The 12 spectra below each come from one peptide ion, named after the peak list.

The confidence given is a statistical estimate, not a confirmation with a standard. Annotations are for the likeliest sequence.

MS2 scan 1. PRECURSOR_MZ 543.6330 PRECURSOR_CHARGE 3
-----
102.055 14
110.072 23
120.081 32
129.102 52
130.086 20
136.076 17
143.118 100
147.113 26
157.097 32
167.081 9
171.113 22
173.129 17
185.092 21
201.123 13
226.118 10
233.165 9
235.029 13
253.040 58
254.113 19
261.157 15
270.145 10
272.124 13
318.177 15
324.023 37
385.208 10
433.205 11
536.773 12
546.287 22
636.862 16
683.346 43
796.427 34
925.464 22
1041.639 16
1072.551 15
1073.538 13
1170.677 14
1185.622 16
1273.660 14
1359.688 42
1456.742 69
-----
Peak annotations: y1 147.113, y2 261.157, y9 1041.639, y10 1170.677, y1-H2O 129.102, y1-NH3 130.086, a1 102.055
Candidate sequences:
1) EDLTEVRDLLLANK (good)
Monoisotopic mass: 1627.8781 Da; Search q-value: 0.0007

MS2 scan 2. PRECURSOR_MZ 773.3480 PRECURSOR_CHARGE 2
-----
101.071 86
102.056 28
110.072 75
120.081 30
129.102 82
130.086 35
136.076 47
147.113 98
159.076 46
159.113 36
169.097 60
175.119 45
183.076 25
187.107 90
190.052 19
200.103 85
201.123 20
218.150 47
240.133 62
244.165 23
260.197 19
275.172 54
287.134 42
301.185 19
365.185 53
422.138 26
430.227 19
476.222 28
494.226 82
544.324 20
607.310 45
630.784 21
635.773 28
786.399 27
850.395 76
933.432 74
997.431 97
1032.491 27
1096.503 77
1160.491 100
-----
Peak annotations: y1 147.113, y2 218.150, y3 365.185, y4 494.226, y5 607.310, y7 850.395, y8 997.431, y9 1160.491, b2 187.107, y1-H2O 129.102, y1-NH3 130.086, y2-NH3 201.123, y3-CH4SO 301.185, y4-CH4SO 430.227, y7-CH4SO 786.399, y8-CH4SO 933.432, y10-H2O²⁺ 635.773, b2-H2O 169.097, b3-H2O 240.133, a2 159.113, internal SA 159.076, internal AQ 200.103, internal SAQ 287.134, imm Q 101.071, imm E 102.056, imm Y 136.076
Candidate sequences:
1) VSAQYM[Oxidation]NEIEM[Oxidation]AK (firm)
Monoisotopic mass: 1544.6851 Da; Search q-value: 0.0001

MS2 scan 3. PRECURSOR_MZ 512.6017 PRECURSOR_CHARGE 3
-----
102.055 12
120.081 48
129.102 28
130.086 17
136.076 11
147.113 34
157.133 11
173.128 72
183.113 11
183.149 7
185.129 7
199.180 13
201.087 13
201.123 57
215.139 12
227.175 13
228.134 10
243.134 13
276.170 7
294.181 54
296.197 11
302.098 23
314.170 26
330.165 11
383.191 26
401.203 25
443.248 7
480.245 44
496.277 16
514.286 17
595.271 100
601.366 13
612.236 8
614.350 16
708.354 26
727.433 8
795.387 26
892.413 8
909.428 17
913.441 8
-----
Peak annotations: y1 147.113, y2 294.181, y4 480.245, y5 595.271, y6 708.354, y7 795.387, y8 909.428, b2 201.123, b4 443.248, b5 514.286, y1-H2O 129.102, y1-NH3 130.086, y2-H2O 276.170, b2-H2O 183.113, b3-H2O 296.197, b5-H2O 496.277, a2 173.128, internal AL-CO 157.133, internal AL 185.129, internal EA 201.087, internal IE-CO 215.139, internal LN 228.134, internal IE 243.134, internal DGE 302.098, internal IEA 314.170, internal SIE 330.165, internal SIEA 401.203, imm E 102.055, imm F 120.081
Candidate sequences:
1) LSIEALNSLDGEFK (firm)
Monoisotopic mass: 1534.7879 Da; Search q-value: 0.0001

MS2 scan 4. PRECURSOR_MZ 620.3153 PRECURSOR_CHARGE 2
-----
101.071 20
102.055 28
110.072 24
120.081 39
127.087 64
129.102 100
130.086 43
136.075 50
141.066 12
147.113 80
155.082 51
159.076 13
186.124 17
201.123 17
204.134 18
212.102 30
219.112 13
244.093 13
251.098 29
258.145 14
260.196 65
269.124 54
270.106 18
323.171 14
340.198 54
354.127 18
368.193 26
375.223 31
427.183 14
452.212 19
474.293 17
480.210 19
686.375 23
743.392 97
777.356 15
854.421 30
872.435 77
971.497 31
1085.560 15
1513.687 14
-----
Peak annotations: y1 147.113, y2 260.196, y3 375.223, y4 474.293, y6 686.375, y7 743.392, y8 872.435, y9 971.497, b2 155.082, b3 269.124, b4 368.193, y1-H2O 129.102, y1-NH3 130.086, y8-H2O 854.421, b5-NH3 480.210, a2 127.087, a4 340.198, internal PN 212.102, internal GPD 270.106, internal PDVD 427.183, imm E 102.055
Candidate sequences:
1) GPNVEGPDVDIK (firm)
Monoisotopic mass: 1238.6143 Da; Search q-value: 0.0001

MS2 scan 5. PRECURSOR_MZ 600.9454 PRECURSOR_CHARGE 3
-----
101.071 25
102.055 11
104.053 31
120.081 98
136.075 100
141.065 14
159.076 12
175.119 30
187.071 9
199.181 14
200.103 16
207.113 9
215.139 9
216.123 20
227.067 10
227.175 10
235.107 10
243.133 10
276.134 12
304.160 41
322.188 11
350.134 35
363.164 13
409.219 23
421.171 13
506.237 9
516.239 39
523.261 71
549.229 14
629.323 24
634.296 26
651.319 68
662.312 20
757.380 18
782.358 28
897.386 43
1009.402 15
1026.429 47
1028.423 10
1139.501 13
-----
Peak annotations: y1 175.119, y2 322.188, y3 409.219, y4 523.261, y5 651.319, y6 782.358, y7 897.386, y8 1026.429, b2 187.071, b3 350.134, b4 421.171, b5 549.229, b6 662.312, y4-NH3 506.237, y5-NH3 634.296, y8-NH3 1009.402, b7-H2O 757.380, a2 159.076, internal LL-CO 199.181, internal AQ 200.103, internal YA-CO 207.113, internal LE-CO 215.139, internal LL 227.175, internal YA 235.107, internal LE 243.133, internal YAQ 363.164, imm Q 101.071, imm E 102.055, imm M 104.053, imm F 120.081, imm Y 136.075
Candidate sequences:
1) ADYAQLLEDMQNSFR (firm)
Monoisotopic mass: 1799.8148 Da; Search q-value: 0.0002

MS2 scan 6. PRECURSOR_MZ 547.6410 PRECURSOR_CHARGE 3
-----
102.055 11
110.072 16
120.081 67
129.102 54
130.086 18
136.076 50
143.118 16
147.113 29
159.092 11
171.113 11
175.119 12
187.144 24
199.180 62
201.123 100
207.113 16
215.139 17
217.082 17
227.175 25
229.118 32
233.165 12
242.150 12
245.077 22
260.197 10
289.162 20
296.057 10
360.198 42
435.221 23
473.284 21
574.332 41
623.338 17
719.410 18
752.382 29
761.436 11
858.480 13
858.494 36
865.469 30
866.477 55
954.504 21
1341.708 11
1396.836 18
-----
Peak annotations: y1 175.119, y3 289.162, y4 360.198, y5 473.284, y6 574.332, y9 858.480, y14 1396.836, b2 245.077, b9 954.504, a2 217.082, internal LAG 242.150, imm E 102.055
Candidate sequences:
1) DEVLRAVNGLTLAGGR (firm)
Monoisotopic mass: 1639.9006 Da; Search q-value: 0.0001

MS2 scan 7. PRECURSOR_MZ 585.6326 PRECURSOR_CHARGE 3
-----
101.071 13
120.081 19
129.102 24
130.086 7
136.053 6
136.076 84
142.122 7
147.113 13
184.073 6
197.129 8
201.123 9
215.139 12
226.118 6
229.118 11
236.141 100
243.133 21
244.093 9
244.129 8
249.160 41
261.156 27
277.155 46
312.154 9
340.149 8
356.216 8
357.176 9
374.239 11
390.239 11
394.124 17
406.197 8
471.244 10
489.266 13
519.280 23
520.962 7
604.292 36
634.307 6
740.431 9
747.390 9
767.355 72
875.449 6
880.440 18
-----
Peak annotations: y1 147.113, y2 261.156, y3 374.239, y4 489.266, y5 604.292, y6 767.355, y7 880.440, b2 277.155, b3 390.239, b4 519.280, b6 747.390, b7 875.449, y1-H2O 129.102, y1-NH3 130.086, y2-NH3 244.129, a2 249.160, internal LD-CO 201.123, internal LE-CO 215.139, internal LD 229.118, internal LE 243.133, internal DQ 244.093, internal LEL 356.216, internal LDQ 357.176, internal YDD 394.124, internal YLE 406.197, internal LELD 471.244, imm Q 101.071, imm Y 136.076
Candidate sequences:
1) IYLELDQLYDDLNK (firm)
Monoisotopic mass: 1753.8774 Da; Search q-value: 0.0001

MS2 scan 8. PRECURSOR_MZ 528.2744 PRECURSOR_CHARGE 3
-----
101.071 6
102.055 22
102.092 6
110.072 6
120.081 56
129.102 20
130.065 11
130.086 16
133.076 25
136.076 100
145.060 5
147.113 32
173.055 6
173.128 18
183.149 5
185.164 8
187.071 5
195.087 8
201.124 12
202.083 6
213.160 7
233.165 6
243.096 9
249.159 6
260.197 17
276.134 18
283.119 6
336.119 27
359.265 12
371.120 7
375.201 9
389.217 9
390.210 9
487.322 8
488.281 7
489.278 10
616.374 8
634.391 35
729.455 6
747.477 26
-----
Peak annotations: y1 147.113, y2 260.197, y3 359.265, y4 487.322, y5 634.391, y6 747.477, b2 173.055, b3 336.119, y1-H2O 129.102, y1-NH3 130.086, a2 145.060, internal IS-CO 173.128, internal VL-CO 185.164, internal GE 187.071, internal IS 201.124, internal SN 202.083, internal VL 213.160, internal FQ 276.134, internal FQV 375.201, internal LFQ 389.217, imm Q 101.071, imm E 102.055, imm F 120.081, imm Y 136.076
Candidate sequences:
1) DGYISNGELFQVLK (firm)
Monoisotopic mass: 1581.8039 Da; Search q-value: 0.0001

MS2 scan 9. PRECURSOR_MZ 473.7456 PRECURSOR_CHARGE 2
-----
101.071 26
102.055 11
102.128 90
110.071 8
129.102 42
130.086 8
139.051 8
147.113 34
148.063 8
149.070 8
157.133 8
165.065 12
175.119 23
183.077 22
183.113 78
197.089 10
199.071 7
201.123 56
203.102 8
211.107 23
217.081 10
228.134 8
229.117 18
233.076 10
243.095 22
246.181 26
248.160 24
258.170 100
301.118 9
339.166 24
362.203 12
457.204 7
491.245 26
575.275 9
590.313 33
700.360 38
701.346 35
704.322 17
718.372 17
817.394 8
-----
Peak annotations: y1 147.113, y2 248.160, y3 362.203, y4 491.245, y5 590.313, y6 718.372, b2 229.117, y1-H2O 129.102, y1-NH3 130.086, y6-H2O 700.360, y6-NH3 701.346, b2-H2O 211.107, b3-H2O 339.166, a1 102.055, a2 201.123, imm Q 101.071
Candidate sequences:
1) EVQVENTK (firm)
Monoisotopic mass: 945.4767 Da; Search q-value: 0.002

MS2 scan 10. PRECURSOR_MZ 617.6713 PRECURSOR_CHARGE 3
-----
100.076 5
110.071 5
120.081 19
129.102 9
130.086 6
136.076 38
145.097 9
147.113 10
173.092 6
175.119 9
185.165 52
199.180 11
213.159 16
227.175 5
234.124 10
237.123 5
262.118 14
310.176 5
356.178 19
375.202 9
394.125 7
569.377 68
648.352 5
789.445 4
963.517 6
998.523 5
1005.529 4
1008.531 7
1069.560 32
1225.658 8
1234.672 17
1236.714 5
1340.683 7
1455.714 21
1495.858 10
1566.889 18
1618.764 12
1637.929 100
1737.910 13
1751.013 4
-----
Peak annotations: y1 147.113, y2 310.176, y11 1236.714, y16 1737.910, y1-H2O 129.102, y1-NH3 130.086, imm F 120.081, imm Y 136.076
Candidate sequences:
1) IGDTIDFRGPSGLLVYK (good)
Monoisotopic mass: 1849.9938 Da; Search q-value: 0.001

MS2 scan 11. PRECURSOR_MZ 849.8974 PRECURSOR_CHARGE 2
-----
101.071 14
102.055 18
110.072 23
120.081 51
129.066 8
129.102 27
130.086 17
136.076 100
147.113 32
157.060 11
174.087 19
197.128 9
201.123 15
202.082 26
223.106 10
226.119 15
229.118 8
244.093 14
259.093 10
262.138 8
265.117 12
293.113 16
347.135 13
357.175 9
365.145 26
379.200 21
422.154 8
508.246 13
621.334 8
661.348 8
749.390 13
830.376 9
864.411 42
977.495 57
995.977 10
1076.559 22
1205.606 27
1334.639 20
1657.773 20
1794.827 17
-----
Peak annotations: y1 147.113, y3 379.200, y4 508.246, y6 749.390, y7 864.411, y8 977.495, y9 1076.559, y10 1205.606, y11 1334.639, b2 202.082, b3 365.145, y1-H2O 129.102, y1-NH3 130.086, b3-H2O 347.135, a2 174.087, internal EV-CO 201.123, internal EV 229.118, internal DQ 244.093, internal EE 259.093, internal YE-CO 265.117, internal YE 293.113, internal LDQ 357.175, internal YEE 422.154, imm Q 101.071, imm E 102.055, imm Y 136.076
Candidate sequences:
1) NSYEEVLDQLETMK (firm)
Monoisotopic mass: 1697.7818 Da; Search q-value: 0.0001

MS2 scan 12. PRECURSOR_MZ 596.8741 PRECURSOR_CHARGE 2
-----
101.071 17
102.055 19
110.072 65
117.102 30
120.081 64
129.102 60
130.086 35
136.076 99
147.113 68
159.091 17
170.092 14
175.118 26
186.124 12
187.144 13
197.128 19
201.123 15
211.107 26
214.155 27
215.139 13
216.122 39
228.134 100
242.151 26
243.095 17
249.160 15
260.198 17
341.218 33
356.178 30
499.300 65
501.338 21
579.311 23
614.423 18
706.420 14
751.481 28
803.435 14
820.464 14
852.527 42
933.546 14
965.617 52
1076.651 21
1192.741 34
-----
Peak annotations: y1 147.113, y2 260.198, y5 501.338, y6 614.423, y7 751.481, y8 852.527, y9 965.617, b2 228.134, b3 341.218, b8 820.464, b9 933.546, y1-H2O 129.102, y1-NH3 130.086, y10-NH3 1076.651, b2-NH3 211.107, b8-NH3 803.435, p 1192.741, internal IT-CO 187.144, internal IT-H2O 197.128, internal QI-CO 214.155, internal IT 215.139, internal QI 242.151, imm Q 101.071, imm H 110.072
Candidate sequences:
1) VQITHIAGLIK (firm)
Monoisotopic mass: 1191.7339 Da; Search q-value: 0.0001

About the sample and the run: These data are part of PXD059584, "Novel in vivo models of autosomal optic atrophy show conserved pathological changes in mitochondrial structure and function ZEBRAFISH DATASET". Source organism: Danio rerio. The study tests how loss of Opa1, the gene behind autosomal optic atrophy, affects mitochondrial proteins in vivo, using zebrafish opa1 crispant larvae. Heads of opa1 crispant and buffer-injected control larvae at about 123 hours post fertilisation were compared by label-free proteomics. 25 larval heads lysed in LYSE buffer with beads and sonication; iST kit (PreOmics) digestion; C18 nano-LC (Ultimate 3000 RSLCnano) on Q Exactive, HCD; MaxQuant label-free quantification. Cleaved with trypsin. Run on Q Exactive. Fragment peaks have been charge-reduced to 1+ wherever their charge could be determined.